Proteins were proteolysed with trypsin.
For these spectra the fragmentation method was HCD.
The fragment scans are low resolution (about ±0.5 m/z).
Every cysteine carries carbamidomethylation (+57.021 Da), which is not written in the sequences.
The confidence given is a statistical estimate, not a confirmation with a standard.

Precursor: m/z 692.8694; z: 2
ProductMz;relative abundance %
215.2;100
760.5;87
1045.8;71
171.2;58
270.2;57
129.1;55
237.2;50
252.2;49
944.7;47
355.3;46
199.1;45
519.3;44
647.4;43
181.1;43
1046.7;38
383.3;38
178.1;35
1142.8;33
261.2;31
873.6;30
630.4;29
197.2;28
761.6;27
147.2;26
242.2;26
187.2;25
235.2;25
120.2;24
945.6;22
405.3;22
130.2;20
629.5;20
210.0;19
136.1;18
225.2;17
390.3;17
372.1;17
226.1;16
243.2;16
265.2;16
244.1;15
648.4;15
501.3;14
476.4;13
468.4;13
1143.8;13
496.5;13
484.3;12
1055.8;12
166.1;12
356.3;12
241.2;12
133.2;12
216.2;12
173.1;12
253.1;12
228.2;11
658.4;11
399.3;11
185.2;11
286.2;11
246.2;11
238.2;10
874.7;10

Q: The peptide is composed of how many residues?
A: Number of residues: 12.

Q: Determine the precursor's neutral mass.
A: 1383.724 Da; that is (m/z − 1.00728) times 2.

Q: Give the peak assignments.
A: 147.2 [y1] | 261.2 [y2] | 390.3 [y3] | 519.3 [y4] | 647.4 [y5] | 760.5 [y6] | 873.6 [y7] | 944.7 [y8] | 1045.8 [y9] | 1142.8 [y10] | 129.1 [y1-H2O] | 501.3 [y4-H2O] | 629.5 [y5-H2O] | 630.4 [y5-NH3] | 225.2 [b2-H2O] | 215.2 [a2] | 484.3 [a5] | 648.4 [y5 M+1] | 761.6 [y6 M+1] | 874.7 [y7 M+1] | 945.6 [y8 M+1] | 1046.7 [y9 M+1] | 1143.8 [y10 M+1]

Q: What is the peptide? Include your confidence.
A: ELPTAILQEENK (confidence 0.99)